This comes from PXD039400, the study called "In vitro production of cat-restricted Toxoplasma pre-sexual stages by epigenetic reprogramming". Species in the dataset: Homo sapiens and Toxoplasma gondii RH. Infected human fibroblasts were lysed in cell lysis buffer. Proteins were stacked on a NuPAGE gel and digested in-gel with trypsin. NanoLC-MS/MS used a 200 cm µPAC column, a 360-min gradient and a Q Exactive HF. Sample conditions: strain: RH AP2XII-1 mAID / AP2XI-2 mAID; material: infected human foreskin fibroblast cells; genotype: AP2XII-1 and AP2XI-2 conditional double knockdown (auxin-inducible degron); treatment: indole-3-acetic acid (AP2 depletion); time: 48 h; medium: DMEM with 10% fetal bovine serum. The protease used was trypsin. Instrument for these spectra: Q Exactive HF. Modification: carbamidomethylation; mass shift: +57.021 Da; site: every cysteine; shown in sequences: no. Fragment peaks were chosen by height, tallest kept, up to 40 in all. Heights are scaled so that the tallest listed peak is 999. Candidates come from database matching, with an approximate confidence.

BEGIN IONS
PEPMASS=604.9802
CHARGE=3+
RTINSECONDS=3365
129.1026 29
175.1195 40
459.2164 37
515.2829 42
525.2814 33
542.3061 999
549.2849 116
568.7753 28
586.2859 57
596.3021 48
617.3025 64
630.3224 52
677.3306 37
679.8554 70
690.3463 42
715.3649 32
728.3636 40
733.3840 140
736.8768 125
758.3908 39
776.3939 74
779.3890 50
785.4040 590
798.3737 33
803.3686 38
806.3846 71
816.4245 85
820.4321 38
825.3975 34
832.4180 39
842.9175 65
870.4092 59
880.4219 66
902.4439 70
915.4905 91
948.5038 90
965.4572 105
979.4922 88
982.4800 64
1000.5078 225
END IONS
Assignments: 175.1195: y(1), 630.3224: y(10)(2+), 679.8554: y(11)(2+), 728.3636: y(12)-17(2+), 736.8768: y(12)(2+), 776.3939: y(13)-18(2+), 785.4040: y(13)(2+), 842.9175: y(14)(2+)
Top hit: KDPNVENLQSIEDRR
Chance of being right: 90%
Runners-up: nothing close
Modified residues: none | Mass error: +3.4 ppm | Backbone bonds with an ion: 6 of 14 | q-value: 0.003 | Species: Toxoplasma gondii